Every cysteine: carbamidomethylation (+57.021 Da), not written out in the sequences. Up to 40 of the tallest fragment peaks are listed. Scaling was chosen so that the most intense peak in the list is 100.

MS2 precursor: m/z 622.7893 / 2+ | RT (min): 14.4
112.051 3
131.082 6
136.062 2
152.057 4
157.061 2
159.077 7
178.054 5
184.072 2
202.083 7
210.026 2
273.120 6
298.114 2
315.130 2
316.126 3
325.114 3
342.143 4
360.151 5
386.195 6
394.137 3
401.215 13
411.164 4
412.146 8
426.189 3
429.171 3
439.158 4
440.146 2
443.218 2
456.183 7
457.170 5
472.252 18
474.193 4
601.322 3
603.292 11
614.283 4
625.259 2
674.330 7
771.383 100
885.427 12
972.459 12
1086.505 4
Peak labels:
- 401.215: y3
- 472.252: y4
- 603.292: y5
- 674.330: y6
- 771.383: y7
- 386.195: y7++
- 885.427: y8
- 443.218: y8++
- 972.459: y9
- 1086.505: y10
- 159.077: b2
- 273.120: b3
- 360.151: b4
- 474.193: b5
- 342.143: b4-H2O
- 456.183: b5-H2O
- 457.170: b5-NH3
- 625.259: b7-NH3
- 131.082: a2
- 184.072: internal-NS-H2O
- 202.083: internal-NS
- 298.114: internal-NSN-H2O
- 316.126: internal-NSN
What it could be: {"SANSNPAMAPRE": 0.99}
Elemental formula: C49H81N17O19S
Calculated mass: 1243.5615 Da
Error: +2.0 ppm
Explained intensity: 82%
Bond coverage: 8 of 11
Organism: Homo sapiens
Neutral mass: 1243.564 Da
Order taken from the database: S1-A2, P10-E12

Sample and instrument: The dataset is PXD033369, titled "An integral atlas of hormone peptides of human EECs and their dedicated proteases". Origin (species): Homo sapiens. Sample conditions: genotype: wild type. The peptides come from proteins digested with trypsin. Instrument of acquisition: Orbitrap Exploris 480.